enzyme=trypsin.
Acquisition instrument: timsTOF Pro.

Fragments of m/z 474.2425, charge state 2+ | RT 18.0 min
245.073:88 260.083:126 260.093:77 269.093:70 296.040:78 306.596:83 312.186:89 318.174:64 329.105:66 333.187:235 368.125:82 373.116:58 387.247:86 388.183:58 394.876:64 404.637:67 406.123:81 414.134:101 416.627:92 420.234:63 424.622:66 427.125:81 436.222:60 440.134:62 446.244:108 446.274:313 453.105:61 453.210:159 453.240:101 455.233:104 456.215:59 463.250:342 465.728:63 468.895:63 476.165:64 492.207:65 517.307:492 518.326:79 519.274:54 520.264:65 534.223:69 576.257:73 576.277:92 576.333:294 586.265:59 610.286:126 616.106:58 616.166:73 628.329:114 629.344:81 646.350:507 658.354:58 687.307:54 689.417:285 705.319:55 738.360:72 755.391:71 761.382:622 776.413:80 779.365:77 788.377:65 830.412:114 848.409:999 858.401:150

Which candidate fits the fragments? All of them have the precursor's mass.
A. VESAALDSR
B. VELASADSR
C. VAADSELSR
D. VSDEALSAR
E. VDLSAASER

Answer: D

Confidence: confident
Fragment assignments:
* 333.19 = y3
* 446.27 = y4
* 465.73 = p-NH3^2
* 517.31 = y5
* 646.35 = y6
* 761.38 = y7
* 848.41 = y8